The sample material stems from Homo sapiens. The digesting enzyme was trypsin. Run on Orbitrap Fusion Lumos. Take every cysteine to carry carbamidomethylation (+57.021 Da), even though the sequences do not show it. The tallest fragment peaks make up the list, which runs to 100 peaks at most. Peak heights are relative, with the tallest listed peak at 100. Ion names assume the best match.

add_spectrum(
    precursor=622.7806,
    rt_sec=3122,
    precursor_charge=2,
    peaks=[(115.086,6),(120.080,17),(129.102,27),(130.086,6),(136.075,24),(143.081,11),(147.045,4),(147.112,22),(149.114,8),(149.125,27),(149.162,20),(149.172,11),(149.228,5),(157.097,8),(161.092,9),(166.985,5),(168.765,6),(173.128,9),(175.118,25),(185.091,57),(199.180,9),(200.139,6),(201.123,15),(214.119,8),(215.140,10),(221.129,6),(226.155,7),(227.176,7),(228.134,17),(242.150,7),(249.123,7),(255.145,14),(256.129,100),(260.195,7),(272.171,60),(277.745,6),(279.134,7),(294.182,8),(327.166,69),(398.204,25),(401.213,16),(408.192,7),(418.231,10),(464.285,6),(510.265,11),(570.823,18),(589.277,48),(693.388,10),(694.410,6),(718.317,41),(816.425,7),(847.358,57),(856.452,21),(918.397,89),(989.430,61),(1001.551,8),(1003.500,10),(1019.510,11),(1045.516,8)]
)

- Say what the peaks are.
  y1 (175.118) | y2 (272.171) | y3 (401.213) | y5 (589.277) | y6 (718.317) | y7 (847.358) | y8 (918.397) | y9 (989.430) | b2 (185.091) | b3 (256.129) | b4 (327.166) | b5 (398.204) | y2-NH3 (255.145) | a2 (157.097) | a3 (228.134) | int. AA-CO (115.086) | int. AA (143.081) | int. AAA (214.119)

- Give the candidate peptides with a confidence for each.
  [Acetyl]-AAAAAEEGMEPR [near certain, 99%]

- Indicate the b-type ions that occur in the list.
  b2, b3, b4 and b5.

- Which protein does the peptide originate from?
  Chloride channel protein 2 (CLCN2, P51788), residues 2 to 13.